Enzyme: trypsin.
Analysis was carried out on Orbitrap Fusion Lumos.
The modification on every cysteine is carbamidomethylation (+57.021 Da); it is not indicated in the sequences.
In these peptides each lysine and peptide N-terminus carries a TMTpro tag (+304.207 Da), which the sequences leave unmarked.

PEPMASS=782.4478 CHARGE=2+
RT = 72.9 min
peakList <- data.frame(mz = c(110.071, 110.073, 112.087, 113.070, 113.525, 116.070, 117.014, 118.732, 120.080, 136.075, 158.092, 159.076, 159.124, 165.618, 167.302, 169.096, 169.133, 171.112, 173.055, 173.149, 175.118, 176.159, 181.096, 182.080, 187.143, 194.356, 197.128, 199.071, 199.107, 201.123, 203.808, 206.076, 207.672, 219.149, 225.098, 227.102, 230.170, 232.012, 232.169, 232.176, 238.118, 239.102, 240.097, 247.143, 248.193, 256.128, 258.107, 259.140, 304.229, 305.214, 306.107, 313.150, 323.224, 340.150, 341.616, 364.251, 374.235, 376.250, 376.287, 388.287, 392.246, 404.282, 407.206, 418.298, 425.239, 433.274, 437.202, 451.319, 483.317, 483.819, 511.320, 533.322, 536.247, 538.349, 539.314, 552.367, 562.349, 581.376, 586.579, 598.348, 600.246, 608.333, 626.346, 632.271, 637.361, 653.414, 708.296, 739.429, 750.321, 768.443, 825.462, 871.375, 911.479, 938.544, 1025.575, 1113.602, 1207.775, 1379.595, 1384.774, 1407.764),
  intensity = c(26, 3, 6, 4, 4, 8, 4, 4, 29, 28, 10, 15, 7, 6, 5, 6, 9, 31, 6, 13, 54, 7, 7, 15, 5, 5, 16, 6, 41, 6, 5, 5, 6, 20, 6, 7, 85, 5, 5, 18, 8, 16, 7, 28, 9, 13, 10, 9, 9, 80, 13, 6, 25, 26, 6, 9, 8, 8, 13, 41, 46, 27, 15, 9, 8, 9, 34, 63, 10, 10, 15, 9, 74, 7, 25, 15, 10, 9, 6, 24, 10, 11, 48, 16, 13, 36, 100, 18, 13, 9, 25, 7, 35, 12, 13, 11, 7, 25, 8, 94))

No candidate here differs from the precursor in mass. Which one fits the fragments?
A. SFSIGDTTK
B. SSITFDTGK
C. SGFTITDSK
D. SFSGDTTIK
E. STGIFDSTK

A = SFSIGDTTK.

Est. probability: 99%
Matched peaks: 451.319 is y1, 552.367 is y2, 653.414 is y3, 768.443 is y4, 825.462 is y5, 938.544 is y6, 1025.575 is y7, 392.246 is b1, 539.314 is b2, 626.346 is b3, 739.429 is b4, 911.479 is b6, 608.333 is b3-H2O, 364.251 is a1, 511.320 is a2, 598.348 is a3, 120.080 is imm(F), 305.214 is tag ion